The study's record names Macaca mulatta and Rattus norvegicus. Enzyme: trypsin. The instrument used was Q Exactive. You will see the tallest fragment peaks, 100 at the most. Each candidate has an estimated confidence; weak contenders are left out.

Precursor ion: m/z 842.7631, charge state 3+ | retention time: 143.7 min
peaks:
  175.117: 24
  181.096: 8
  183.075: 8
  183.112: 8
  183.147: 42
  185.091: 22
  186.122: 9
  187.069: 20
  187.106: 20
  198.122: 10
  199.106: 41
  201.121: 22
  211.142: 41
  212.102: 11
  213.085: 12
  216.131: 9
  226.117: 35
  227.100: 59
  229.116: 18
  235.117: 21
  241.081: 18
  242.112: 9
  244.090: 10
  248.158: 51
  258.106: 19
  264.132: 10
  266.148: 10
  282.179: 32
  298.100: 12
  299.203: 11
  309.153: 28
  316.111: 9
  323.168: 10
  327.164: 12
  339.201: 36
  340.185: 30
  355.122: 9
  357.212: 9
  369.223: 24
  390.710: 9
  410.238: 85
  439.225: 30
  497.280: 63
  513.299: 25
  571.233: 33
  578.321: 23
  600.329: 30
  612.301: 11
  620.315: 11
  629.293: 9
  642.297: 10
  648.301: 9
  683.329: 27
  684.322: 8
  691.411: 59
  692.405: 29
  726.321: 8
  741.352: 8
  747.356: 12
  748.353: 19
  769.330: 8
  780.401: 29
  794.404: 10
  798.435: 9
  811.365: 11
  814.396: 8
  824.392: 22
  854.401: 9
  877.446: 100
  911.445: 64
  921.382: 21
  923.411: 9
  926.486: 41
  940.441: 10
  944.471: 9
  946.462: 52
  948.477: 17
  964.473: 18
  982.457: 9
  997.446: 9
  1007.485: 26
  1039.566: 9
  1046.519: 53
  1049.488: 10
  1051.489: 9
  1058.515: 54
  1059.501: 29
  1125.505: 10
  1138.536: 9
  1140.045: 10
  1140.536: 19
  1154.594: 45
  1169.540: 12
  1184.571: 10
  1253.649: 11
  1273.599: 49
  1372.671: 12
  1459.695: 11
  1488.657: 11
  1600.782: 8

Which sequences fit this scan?
1. KLGDVSPTQIDVSQFGSFKEDTK - very strong

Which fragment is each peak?
y8 = 911.445 | y9 = 1058.515 | y2 = 248.158 | y11 = 1273.599 | b11 = 1154.594 | b9 = 926.486 | b4-NH3²⁺ = 199.106 | b3-NH3 = 282.179 | b7-H2O²⁺ = 340.185 | b6 = 600.329 | PTQ-H2O internal = 309.153 | y18²⁺ = 1007.485 | b5 = 513.299 | PTQ internal = 327.164 | y12 = 1372.671 | y10-NH3 = 1169.540 | b12 = 1253.649 | b3 = 299.203 | y5 = 620.315 | b21²⁺ = 1140.045 | b10 = 1039.566 | y7 = 854.401 | b8-H2O²⁺ = 390.710 | b8 = 798.435 | y14 = 1600.782

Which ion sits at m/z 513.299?
m/z 513.299 represents b5, namely the first 5 residues (KLGDV), charge 1+.

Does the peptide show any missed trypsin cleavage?
2 missed: after K1 and K19.